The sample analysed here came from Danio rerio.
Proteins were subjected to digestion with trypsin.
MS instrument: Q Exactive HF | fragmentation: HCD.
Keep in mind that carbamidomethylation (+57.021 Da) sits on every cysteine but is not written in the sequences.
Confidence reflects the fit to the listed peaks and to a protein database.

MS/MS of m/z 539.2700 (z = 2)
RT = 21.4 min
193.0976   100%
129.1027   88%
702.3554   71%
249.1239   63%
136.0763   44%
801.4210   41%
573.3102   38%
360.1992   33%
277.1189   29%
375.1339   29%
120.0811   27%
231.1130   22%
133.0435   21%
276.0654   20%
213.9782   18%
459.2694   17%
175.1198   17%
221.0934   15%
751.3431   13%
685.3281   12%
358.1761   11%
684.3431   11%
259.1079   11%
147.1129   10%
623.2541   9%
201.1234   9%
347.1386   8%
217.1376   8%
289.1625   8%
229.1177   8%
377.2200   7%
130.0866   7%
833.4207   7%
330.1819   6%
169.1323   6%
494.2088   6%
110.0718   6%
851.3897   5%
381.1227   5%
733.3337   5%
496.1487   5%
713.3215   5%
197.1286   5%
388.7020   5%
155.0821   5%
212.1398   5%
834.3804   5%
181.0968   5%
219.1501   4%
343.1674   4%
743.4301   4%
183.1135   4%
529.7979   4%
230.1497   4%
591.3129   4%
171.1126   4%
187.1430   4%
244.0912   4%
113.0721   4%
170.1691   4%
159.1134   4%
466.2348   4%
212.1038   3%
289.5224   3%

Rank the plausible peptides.
#1 EFVENVANR [0.99]

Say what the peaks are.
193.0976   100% [unknown]
129.1027   88% [unknown]
702.3554   71% [y6]
249.1239   63% [a2]
136.0763   44% [unknown]
801.4210   41% [y7]
573.3102   38% [y5]
360.1992   33% [y3]
277.1189   29% [b2]
375.1339   29% [unknown]
120.0811   27% [F immonium]
231.1130   22% [unknown]
133.0435   21% [unknown]
276.0654   20% [unknown]
213.9782   18% [unknown]
459.2694   17% [y4]
175.1198   17% [y1]
221.0934   15% [unknown]
751.3431   13% [unknown]
685.3281   12% [y6-NH3]
358.1761   11% [b3-H2O]
684.3431   11% [y6-H2O]
259.1079   11% [b2-H2O]
147.1129   10% [unknown]
623.2541   9% [unknown]
201.1234   9% [internal-VE-CO]
347.1386   8% [unknown]
217.1376   8% [unknown]
289.1625   8% [y2]
229.1177   8% [internal-VE]
377.2200   7% [unknown]
130.0866   7% [unknown]
833.4207   7% [unknown]
330.1819   6% [unknown]
169.1323   6% [unknown]
494.2088   6% [unknown]
110.0718   6% [unknown]
851.3897   5% [unknown]
381.1227   5% [unknown]
733.3337   5% [unknown]
496.1487   5% [unknown]
713.3215   5% [unknown]
197.1286   5% [unknown]
388.7020   5% [unknown]
155.0821   5% [unknown]
212.1398   5% [unknown]
834.3804   5% [unknown]
181.0968   5% [unknown]
219.1501   4% [unknown]
343.1674   4% [unknown]
743.4301   4% [unknown]
183.1135   4% [unknown]
529.7979   4% [unknown]
230.1497   4% [unknown]
591.3129   4% [unknown]
171.1126   4% [internal-VA]
187.1430   4% [unknown]
244.0912   4% [internal-EN]
113.0721   4% [unknown]
170.1691   4% [unknown]
159.1134   4% [unknown]
466.2348   4% [y8-NH3^2]
212.1038   3% [unknown]
289.5224   3% [unknown]

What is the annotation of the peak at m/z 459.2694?
Assignment for m/z 459.2694: y4, i.e. the last 4 residues (VANR), charge 1+.